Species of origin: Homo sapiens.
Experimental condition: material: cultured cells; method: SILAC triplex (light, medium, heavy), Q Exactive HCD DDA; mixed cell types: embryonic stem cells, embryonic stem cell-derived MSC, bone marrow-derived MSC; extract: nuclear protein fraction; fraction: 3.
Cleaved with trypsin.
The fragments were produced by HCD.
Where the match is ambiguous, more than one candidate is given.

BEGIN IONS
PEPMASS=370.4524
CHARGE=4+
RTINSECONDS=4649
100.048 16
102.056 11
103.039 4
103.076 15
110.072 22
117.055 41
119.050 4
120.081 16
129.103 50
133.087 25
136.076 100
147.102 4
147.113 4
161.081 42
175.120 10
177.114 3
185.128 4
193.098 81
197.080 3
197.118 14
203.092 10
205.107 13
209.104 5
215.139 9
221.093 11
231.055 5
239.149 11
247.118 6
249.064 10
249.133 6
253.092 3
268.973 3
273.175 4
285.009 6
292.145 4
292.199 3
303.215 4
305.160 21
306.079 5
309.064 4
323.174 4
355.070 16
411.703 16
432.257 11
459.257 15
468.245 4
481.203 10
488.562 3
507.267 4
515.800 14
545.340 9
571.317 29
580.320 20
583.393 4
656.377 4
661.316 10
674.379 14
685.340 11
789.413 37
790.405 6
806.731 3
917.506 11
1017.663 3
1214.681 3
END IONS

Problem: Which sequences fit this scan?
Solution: VGYELKDEIERK
Estimated confidence: 99%

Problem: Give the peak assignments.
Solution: 102.056 Imm-E | 129.103 a2 | 136.076 Imm-Y | 147.113 y1 | 273.175 y4++ | 303.215 y2 | 432.257 y3 | 459.257 y7++ | 515.800 y8++ | 545.340 y4 | 571.317 y9-H2O++ | 580.320 y9++ | 656.377 y5-H2O | 674.379 y5 | 789.413 y6 | 917.506 y7

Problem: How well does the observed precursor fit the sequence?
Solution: The calculated m/z comes out at 370.4517, for an error of +1.9 ppm.

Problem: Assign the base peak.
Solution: The ion observed at m/z 136.076 is Imm-Y. It represents the immonium ion of tyrosine.

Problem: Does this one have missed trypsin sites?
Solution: 2, namely after K6 and R11.